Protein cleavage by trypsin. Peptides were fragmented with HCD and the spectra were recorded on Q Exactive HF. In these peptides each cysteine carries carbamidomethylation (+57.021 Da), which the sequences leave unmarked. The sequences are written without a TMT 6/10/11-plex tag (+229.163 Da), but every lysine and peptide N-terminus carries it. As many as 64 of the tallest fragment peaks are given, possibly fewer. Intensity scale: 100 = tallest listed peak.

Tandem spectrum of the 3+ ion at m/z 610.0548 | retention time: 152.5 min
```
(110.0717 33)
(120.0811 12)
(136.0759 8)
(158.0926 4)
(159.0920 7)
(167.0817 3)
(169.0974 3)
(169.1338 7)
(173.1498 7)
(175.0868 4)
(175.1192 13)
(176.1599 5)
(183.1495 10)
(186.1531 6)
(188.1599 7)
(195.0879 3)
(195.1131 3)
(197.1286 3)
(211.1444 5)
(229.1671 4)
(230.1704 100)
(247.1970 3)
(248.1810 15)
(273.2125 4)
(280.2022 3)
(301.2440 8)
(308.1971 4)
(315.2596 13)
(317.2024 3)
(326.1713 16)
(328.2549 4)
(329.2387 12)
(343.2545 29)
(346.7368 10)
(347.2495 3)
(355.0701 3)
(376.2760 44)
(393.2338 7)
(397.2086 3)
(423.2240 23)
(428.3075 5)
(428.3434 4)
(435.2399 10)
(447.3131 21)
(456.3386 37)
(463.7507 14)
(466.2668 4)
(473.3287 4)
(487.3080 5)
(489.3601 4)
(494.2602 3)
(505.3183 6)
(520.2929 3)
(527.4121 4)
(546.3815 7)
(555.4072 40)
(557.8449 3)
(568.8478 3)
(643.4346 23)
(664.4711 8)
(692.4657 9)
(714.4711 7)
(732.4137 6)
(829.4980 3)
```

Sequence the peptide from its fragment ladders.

Since the precursor at m/z 610.0548 has charge 3+, its neutral mass is 1827.143 Da.

The y ladder begins at 19.018 (water plus a proton) and is read from the C-terminus:
y1 376.2760: +357.2582 = K(+229.16)
y2 447.3131: +71.0371 = A
y3 546.3815: +99.0684 = V
y4 643.4346: +97.0531 = P
y5 714.4711: +71.0365 = A
y6 829.4980: +115.0269 = D
Step from the last y ion to MH+: 998.65 = unidentified residues

b ions: N-terminus first, starting mass one proton (1.007):
b1 343.2545: +342.2472 = L/I with the terminal +229.16
b2 456.3386: +113.0841 = L/I
b3 555.4072: +99.0686 = V
b4 692.4657: +137.0585 = H

Given the precursor mass, the b ion at 692.4657 and the y ion at 829.4980 break bonds that are 307.19 apart: unidentified residues

From these steps alone: LLVH(307.19 Da)DAPVAK. Any L could be I.

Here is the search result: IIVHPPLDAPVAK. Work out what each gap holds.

- PPL: calculated 307.190, observed 307.19
Whole peptide: calculated 1827.139 Da, measured 1827.143.

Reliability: almost certain
Fragment ions: 376.2760 (y1), 447.3131 (y2), 546.3815 (y3), 643.4346 (y4), 714.4711 (y5), 829.4980 (y6), 568.8478 (y9(2+)), 343.2545 (b1), 456.3386 (b2), 555.4072 (b3), 692.4657 (b4), 346.7368 (b4(2+)), 557.8449 (b8(2+)), 315.2596 (a1), 428.3434 (a2), 527.4121 (a3), 664.4711 (a4), 169.0974 (int(AP)), 169.1338 (int(PV-28)), 183.1495 (int(PL-28)), 195.1131 (int(PP)), 197.1286 (int(PV)), 211.1444 (int(PL)), 308.1971 (int(PPL)), 326.1713 (int(PLD)), 397.2086 (int(PLDA)), 423.2240 (int(PPLD)), 494.2602 (int(PPLDA)), 110.0717 (immonium H), 230.1704 (whole tag)